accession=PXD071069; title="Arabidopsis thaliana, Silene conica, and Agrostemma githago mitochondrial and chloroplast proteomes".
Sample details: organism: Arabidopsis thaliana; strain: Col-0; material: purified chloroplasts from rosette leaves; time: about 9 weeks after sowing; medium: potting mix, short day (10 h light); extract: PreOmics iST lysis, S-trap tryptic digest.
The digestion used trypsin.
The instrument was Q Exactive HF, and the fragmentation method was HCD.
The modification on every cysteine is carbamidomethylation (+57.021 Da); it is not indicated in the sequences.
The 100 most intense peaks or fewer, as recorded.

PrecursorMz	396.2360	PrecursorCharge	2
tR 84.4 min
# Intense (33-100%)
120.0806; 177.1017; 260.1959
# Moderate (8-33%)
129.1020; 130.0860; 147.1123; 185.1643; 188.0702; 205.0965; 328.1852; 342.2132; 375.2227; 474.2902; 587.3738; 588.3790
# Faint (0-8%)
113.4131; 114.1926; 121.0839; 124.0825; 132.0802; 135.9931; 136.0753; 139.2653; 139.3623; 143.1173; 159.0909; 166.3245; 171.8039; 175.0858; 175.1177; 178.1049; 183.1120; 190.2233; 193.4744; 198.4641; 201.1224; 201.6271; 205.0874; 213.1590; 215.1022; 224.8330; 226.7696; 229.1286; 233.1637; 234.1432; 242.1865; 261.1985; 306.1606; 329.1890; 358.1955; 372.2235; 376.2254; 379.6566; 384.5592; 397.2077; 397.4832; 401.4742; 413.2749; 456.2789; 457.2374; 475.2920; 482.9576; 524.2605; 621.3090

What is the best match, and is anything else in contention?
GFIVDLK, probability 99%

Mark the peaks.
120.0806 [immonium F], 177.1017 [a2], 260.1959 [y2], 587.3738 [y5], 328.1852 [int. IVD], 147.1123 [y1], 129.1020 [y1-H2O], 474.2902 [y4], 375.2227 [y3], 130.0860 [y1-NH3], 205.0965 [b2], 588.3790 [y5+i], 185.1643 [int. IV-CO], 178.1049 [a2+i], 121.0839 [immonium F+i], 475.2920 [y4+i], 329.1890 [int. IVD+i], 242.1865 [y2-H2O], 213.1590 [int. IV], 358.1955 [y3-NH3], 376.2254 [y3+i], 215.1022 [int. VD], 261.1985 [y2+i], 456.2789 [y4-H2O]

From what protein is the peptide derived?
Probable inactive ATP-dependent zinc metalloprotease FTSHI 1, chloroplastic (FTSHI1, O22993, Arabidopsis thaliana), residues 212 to 218; it is shared, with other genes numbering 3.